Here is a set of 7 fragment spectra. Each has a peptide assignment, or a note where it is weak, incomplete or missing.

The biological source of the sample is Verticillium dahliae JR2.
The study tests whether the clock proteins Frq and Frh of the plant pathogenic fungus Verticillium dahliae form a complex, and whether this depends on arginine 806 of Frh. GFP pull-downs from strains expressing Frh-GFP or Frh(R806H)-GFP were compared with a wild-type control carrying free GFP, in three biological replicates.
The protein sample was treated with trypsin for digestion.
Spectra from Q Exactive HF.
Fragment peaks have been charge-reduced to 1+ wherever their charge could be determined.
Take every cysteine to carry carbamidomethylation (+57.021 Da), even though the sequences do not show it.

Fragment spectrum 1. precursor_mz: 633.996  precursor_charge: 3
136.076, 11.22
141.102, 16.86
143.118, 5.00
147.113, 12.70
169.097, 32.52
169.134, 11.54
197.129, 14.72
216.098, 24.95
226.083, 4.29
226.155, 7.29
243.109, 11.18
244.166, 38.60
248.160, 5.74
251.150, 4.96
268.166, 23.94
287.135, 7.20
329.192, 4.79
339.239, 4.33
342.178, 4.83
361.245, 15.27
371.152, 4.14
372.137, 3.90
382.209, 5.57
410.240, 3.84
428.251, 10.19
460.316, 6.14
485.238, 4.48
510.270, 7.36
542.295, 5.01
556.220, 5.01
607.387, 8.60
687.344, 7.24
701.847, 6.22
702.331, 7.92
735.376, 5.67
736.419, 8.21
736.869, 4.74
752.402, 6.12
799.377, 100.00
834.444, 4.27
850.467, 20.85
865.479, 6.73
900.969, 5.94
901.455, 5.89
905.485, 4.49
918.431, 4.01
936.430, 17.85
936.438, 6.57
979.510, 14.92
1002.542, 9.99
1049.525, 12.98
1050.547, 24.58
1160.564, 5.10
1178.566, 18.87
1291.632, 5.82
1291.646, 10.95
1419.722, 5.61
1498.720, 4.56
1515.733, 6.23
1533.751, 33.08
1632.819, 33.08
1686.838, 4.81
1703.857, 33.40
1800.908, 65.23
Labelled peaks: y_1 (147.113); y_2 (244.166); y_4 (428.251); y_5 (542.295); y_6 (702.331); y_7 (799.377); y_8 (936.438); y_9 (1049.525); y_10 (1178.566); y_11 (1291.646); y_13 (1533.751); y_14 (1632.819); y_15 (1703.857); y_16 (1800.908); b_2 (197.129); b_3 (268.166); b_13²⁺ (736.869); y_2-H2O (226.155); y_4-H2O (410.240); y_8-H2O (918.431); y_10-H2O (1160.564); y_12-NH3²⁺ (701.847); y_13-H2O (1515.733); y_15-NH3 (1686.838); b_8-NH3 (834.444); a_2 (169.134); PA-CO internal (141.102); PA internal (169.097); NQ internal (243.109); LH internal (251.150); VNQ internal (342.178); PCN internal (372.137); PAVN internal (382.209); NQIE internal (485.238); PAVNQ internal (510.270); PCNPS internal (556.220)
Candidate sequences:
1. VPAVNQIELHPCNPSPK (0.99)
Share of listed intensity explained: 69% | Bonds covered: 14 of 16 | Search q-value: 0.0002 | Observed mass: 1898.966 Da

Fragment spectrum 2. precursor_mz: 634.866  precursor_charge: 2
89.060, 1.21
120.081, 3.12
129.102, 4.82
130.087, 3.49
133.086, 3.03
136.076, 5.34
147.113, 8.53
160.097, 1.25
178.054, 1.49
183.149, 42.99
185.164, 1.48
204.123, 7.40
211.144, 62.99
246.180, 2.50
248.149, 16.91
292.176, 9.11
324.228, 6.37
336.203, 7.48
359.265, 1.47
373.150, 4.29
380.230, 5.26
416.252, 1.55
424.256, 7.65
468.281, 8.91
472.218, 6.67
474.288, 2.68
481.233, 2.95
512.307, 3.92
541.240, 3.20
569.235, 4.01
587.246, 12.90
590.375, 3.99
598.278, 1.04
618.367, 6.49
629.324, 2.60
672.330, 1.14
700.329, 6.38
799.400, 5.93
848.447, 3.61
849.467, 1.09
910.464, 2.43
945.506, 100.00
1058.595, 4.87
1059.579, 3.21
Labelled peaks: y_1 (147.113); y_2 (246.180); y_3 (359.265); y_4 (474.288); y_7 (848.447); y_8 (945.506); y_9 (1058.595); b_2 (211.144); b_3 (324.228); b_8 (910.464); y_1-H2O (129.102); y_1-NH3 (130.087); a_2 (183.149); PGW(+31.99) internal (373.150); PGW(+31.99)V internal (472.218); PGW(+31.99)VD internal (587.246); PGW(+31.99)VDI internal (700.329)
Candidate sequences:
1. LPIPGW(+31.99)VDIVK (0.85)
Share of listed intensity explained: 70% | Bonds covered: 7 of 10 | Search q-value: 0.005 | Observed mass: 1267.717 Da

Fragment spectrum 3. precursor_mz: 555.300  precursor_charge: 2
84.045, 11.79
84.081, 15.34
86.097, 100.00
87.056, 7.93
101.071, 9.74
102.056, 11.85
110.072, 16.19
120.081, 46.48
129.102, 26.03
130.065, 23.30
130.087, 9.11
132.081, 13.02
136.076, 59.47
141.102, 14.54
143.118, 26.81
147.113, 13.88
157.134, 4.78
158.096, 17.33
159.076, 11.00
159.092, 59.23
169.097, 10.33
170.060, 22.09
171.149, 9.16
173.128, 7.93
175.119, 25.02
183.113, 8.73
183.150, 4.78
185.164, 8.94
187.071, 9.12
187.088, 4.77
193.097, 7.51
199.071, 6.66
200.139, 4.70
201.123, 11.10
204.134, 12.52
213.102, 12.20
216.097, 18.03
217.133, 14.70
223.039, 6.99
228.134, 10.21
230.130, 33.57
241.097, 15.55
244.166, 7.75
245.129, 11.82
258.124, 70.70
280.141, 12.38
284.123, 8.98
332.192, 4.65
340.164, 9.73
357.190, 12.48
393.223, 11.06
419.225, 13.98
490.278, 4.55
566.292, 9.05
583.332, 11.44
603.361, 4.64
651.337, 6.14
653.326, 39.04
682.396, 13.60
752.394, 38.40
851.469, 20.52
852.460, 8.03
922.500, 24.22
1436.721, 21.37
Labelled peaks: y_1 (147.113); y_2 (204.134); y_3 (332.192); y_4 (419.225); y_5 (566.292); y_6 (653.326); y_7 (752.394); y_8 (851.469); y_9 (922.500); b_2 (258.124); b_3 (357.190); y_1-H2O (129.102); y_1-NH3 (130.087); a_2 (230.130); Q-NH3 immonium (84.045); K-NH3 immonium (84.081); Q immonium (101.071); F immonium (120.081); W immonium (159.092)
Candidate sequences:
1. WAVVSFSQGK at M+1 (0.90)
Share of listed intensity explained: 42% | Bonds covered: 9 of 9 | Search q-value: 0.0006 | Observed mass: 1108.585 Da (M+1 peak)

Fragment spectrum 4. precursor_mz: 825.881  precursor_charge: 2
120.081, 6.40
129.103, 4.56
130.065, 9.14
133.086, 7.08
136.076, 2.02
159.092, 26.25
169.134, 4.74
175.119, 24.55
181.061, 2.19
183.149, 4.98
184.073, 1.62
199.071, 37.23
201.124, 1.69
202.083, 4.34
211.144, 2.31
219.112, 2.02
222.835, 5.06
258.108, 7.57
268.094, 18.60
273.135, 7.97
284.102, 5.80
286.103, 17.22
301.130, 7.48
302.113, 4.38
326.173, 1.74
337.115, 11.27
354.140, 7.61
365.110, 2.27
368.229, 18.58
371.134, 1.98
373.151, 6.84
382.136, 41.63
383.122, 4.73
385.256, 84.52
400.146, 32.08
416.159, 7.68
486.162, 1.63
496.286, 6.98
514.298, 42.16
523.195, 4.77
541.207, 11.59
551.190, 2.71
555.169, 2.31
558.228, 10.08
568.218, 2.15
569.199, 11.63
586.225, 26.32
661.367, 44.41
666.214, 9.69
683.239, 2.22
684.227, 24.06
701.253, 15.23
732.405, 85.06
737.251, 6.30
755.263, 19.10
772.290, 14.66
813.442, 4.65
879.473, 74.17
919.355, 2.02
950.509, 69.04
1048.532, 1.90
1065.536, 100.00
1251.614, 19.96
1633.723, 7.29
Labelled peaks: y_1 (175.119); y_3 (385.256); y_4 (514.298); y_5 (661.367); y_6 (732.405); y_7 (879.473); y_8 (950.509); y_9 (1065.536); y_10 (1251.614); b_2 (199.071); b_3 (286.103); b_4 (400.146); b_5 (586.225); b_6 (701.253); b_7 (772.290); b_8 (919.355); y_3-NH3 (368.229); y_4-H2O (496.286); b_2-H2O (181.061); b_3-H2O (268.094); b_4-H2O (382.136); b_4-NH3 (383.122); b_5-H2O (568.218); b_5-NH3 (569.199); b_6-H2O (683.239); b_6-NH3 (684.227); b_7-NH3 (755.263); a_3 (258.108); a_5 (558.228); PI-CO internal (183.149); SN-H2O internal (184.073); SN internal (202.083); PI internal (211.144); AF internal (219.112); NW-CO internal (273.135); NW internal (301.130); WD internal (302.113); WDA internal (373.151); NWD internal (416.159); F immonium (120.081); W immonium (159.092)
Candidate sequences:
1. TN(-17.03)SNWDAFAFEPIR (0.75)
Observed mass: 1649.747 Da

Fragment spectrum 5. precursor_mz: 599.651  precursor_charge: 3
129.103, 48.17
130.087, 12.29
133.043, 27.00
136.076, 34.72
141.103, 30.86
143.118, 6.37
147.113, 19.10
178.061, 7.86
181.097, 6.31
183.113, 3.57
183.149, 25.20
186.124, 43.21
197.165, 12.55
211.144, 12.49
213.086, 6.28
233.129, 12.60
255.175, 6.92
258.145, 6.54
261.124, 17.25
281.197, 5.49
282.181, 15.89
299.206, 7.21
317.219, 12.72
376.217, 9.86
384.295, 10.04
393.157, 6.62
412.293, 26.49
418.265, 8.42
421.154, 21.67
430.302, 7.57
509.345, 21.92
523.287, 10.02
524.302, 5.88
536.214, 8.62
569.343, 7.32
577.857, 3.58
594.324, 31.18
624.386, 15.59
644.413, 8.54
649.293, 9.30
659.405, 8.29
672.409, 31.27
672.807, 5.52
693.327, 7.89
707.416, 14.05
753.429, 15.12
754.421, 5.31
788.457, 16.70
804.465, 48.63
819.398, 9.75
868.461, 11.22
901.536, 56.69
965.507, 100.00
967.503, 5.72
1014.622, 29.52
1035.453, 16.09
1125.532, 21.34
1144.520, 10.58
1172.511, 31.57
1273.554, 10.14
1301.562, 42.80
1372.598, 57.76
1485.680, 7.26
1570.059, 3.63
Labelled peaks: y_1 (147.113); y_3 (317.219); y_4 (430.302); y_6 (624.386); y_7 (753.429); y_8 (868.461); y_9 (965.507); y_10 (1125.532); y_12²⁺ (693.327); b_3 (299.206); b_4 (412.293); b_5 (509.345); b_5²⁺ (255.175); b_6 (672.409); y_1-H2O (129.103); y_1-NH3 (130.087); b_2-NH3 (211.144); b_3-H2O (281.197); b_3-NH3 (282.181); b_3-H2O²⁺ (141.103); a_4 (384.295); a_6 (644.413); PYC internal (421.154); PDEGH internal (536.214); PDEGHI internal (649.293); C(cam) immonium (133.043); Y immonium (136.076)
Candidate sequences:
1. KVALPYCPDEGHIGLK (0.99)
Share of listed intensity explained: 47% | Bonds covered: 11 of 15 | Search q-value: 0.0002 | Observed mass: 1795.931 Da

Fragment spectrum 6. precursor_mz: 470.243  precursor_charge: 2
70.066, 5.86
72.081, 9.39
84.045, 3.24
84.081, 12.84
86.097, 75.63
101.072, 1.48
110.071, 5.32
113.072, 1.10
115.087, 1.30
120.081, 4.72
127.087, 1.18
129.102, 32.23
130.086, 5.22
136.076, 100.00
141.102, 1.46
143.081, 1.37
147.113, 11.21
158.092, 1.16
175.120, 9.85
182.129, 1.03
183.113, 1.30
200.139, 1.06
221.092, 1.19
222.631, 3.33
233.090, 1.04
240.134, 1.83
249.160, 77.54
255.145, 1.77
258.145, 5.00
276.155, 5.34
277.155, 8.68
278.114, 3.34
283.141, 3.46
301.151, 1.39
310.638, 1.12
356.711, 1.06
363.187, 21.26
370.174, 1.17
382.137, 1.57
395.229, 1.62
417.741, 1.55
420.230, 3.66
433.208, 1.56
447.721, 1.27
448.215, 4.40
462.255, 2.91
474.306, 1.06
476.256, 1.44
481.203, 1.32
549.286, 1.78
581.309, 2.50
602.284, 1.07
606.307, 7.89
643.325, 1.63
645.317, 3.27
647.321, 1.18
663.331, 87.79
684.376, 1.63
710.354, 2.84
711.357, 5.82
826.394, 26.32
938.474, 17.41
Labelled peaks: y_1 (147.113); y_2 (276.155); y_3 (363.187); y_4 (462.255); y_5 (549.286); y_6 (606.307); y_7 (663.331); y_8 (826.394); b_2 (277.155); y_1-H2O (129.102); y_1-NH3 (130.086); y_2-H2O (258.145); y_7-H2O (645.317); a_2 (249.160); YG internal (221.092); YGG internal (278.114); GGSV internal (301.151); V immonium (72.081); E-H2O immonium (84.045); K-NH3 immonium (84.081); L/I immonium (86.097); Y immonium (136.076)
Candidate sequences:
1. LYGGSVSEK (0.99)
Share of listed intensity explained: 83% | Bonds covered: 8 of 8 | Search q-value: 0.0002 | Observed mass: 938.471 Da

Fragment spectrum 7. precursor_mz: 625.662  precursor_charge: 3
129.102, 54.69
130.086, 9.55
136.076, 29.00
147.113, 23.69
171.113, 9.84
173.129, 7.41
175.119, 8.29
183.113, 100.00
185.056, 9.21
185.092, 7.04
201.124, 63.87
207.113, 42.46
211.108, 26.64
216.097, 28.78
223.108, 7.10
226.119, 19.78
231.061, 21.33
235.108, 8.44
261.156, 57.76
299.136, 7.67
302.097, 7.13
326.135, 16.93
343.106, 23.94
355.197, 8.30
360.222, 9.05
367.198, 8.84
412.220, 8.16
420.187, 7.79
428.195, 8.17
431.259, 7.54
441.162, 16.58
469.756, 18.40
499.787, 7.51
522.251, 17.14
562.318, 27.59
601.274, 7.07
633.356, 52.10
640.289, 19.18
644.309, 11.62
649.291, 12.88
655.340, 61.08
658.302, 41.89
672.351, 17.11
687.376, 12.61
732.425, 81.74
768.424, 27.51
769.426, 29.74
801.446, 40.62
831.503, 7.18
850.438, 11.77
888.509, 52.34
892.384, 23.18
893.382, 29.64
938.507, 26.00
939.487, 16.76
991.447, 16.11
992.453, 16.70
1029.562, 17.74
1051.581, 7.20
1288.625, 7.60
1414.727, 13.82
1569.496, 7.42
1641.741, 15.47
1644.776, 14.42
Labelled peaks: y_1 (147.113); y_2 (261.156); y_3 (360.222); y_5 (562.318); y_6 (633.356); y_7 (732.425); y_8 (831.503); y_9 (888.509); b_6 (601.274); b_7 (658.302); y_1-H2O (129.102); y_1-NH3 (130.086); y_10-H2O²⁺ (499.787); b_3-NH3 (343.106); b_7-H2O (640.289)
Candidate sequences:
1. QCAIGAGLSQGVVATTVNK at M+1 (0.90)
Share of listed intensity explained: 33% | Bonds covered: 10 of 18 | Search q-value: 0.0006 | Observed mass: 1873.964 Da (M+1 peak)